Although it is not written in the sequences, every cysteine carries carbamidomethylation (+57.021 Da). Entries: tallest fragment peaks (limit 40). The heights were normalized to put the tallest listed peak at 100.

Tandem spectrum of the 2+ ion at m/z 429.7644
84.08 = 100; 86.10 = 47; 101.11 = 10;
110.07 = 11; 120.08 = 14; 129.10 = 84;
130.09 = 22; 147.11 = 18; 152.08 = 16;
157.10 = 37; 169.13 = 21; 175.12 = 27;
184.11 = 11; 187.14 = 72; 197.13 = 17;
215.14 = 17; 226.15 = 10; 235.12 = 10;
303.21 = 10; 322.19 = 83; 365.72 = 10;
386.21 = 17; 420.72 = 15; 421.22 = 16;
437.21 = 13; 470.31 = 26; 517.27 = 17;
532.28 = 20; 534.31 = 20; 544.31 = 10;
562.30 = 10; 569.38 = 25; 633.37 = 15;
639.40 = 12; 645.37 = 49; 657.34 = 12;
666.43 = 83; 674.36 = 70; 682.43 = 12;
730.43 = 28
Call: KPVLVM(ox)R
How sure: 0.99
Formula: C38H71N11O9S
Calculated mass: 857.5157 Da
Precursor error: -1.7 ppm
Bonds covered: 5 of 6
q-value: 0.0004
Matched peaks: imm K-NH3 84.08, imm L/I 86.10, a1+ 101.11, y1+ 175.12, b2+ 226.15, y6++ 365.72, y3+ 421.22, y4-CH4SO+ 470.31, y4+ 534.31, y5-CH4SO+ 569.38, y5+ 633.37, y6-CH4SO+ 666.43, y6+ 730.43

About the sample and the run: The sample was prepared from Prevotella intermedia ATCC 25611 = DSM 20706. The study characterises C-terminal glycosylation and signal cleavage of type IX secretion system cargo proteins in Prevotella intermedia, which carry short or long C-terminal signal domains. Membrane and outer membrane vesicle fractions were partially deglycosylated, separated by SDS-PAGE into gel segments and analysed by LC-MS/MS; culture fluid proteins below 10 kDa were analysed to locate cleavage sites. The sample: strain: ATCC 25611; medium: brain-heart infusion and tryptic soy broth with hemin, vitamin K and cysteine; time: 24 h growth. Protease used: trypsin. Measured on Orbitrap Fusion Lumos.